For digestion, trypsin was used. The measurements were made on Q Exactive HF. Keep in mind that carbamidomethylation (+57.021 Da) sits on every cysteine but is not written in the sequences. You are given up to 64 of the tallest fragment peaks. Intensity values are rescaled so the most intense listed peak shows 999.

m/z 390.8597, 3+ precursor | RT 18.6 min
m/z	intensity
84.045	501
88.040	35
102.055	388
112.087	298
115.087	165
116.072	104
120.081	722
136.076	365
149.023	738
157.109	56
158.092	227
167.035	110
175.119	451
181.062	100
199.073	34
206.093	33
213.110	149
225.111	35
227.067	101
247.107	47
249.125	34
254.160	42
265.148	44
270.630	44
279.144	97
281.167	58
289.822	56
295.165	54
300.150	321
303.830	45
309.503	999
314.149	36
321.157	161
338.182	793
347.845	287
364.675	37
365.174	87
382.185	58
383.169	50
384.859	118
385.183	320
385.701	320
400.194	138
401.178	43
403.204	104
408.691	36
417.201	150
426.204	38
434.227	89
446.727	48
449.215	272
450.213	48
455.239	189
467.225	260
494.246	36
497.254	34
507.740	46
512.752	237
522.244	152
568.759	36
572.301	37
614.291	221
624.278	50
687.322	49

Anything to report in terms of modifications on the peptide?
No modifications to list.

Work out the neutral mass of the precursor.
1169.557 Da, calculated as (m/z − 1.00728) × 3.

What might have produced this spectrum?
EDRRFEYR
Confidence in the match: 99%

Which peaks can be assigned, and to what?
309.503 y6+++
338.182 y2
120.081 F immonium
84.045 E-H2O immonium
175.119 y1
102.055 a1
136.076 Y immonium
385.183 prec-NH3+++
385.701 y5++
112.087 R-NH3 immonium
347.845 y7+++
449.215 y3-H2O
467.225 y3
512.752 y7-NH3++
158.092 y1-NH3
614.291 y4
455.239 y6-NH3++
321.157 y2-NH3
417.201 b6++
384.859 prec-H2O+++
227.067 b2-H2O
279.144 b4++
157.109 y1-H2O
383.169 b3-H2O
687.322 b5-NH3
270.630 b4-NH3++
401.178 b3
88.040 D immonium
225.111 y3-H2O++